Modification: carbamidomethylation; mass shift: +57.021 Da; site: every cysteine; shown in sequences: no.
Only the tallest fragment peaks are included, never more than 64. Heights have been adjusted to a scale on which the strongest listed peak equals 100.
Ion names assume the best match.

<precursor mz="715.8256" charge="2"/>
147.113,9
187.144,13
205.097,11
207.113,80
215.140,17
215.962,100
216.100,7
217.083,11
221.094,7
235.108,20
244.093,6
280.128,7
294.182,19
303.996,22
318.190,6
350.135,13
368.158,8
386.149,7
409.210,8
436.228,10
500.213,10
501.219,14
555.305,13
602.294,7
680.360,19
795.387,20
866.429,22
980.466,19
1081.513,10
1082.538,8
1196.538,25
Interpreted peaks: 147.11 y1 +K | 294.18 y2 +F | 409.21 y3 +D | 680.36 y6 +GTL | 795.39 y7 +D | 866.43 y8 +A | 980.47 y9 +N | 1081.51 y10 +T | 1196.54 y11 +D | 235.11 b2 +SF | 350.14 b3 +D | 207.11 a2 | 187.14 TL-CO internal | 215.14 TL internal | 216.10 TN internal | 217.08 DT internal | 244.09 ADG internal
Top hit: SFDTNADGTLDFK
Conf.: very strong
Formula: C62H91N15O24
Theoretical neutral mass: 1429.6361 Da
Precursor error: +0.4 ppm
Matched intensity: 58%
Bonds covered: 9 of 12
Precursor neutral mass: 1429.637 Da
Residues the ladder does not order: S1-F2, G8-L10

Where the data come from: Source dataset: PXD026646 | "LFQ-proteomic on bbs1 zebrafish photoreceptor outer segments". Sampled organism(s): Danio rerio. Cleavage enzyme: trypsin. MS/MS on Q Exactive HF, fragmentation by HCD.